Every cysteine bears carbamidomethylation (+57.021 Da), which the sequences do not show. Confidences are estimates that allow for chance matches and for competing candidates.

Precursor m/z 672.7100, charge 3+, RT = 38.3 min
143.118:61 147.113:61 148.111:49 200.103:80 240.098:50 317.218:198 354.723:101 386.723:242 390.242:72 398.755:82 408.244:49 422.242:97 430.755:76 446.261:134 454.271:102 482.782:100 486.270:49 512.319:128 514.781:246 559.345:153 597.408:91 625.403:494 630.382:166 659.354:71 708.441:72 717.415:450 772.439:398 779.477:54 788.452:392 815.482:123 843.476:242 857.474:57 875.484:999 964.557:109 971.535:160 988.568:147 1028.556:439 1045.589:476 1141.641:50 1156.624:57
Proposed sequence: LRELLM[Oxidation]AQGLSASALEGLK (prob. 99%)
Calculated mass: 2015.1085 Da
Error: -0.2 ppm
Matched intensity: 89%
Cleavages seen: 14 of 18
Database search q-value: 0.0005
Source protein: Kinesin-like protein KIF1C (KIF1C, O43896)
Organism: Homo sapiens
Observed mass: 2015.108 Da
Annotation:
147.113,y1 +K
317.218,y3 +GL
446.261,y4 +E
559.345,y5 +L
630.382,y6 +A
717.415,y7 +S
788.452,y8 +A
875.484,y9 +S
988.568,y10 +L
1045.589,y11 +G
512.319,b4
625.403,b5 +L
772.439,b6 +M[Oxidation]
386.723,b6++
843.476,b7 +A
422.242,b7++
971.535,b8 +Q
486.270,b8++
1028.556,b9 +G
514.781,b9++
1141.641,b10 +L
857.474,y9-H2O
1156.624,y12-NH3
708.441,b6-CH4SO
779.477,b7-CH4SO
964.557,b9-CH4SO
597.408,a5
815.482,a7
200.103,int AQ

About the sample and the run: The digestion used trypsin. The experiment used Orbitrap Fusion as its mass spectrometer.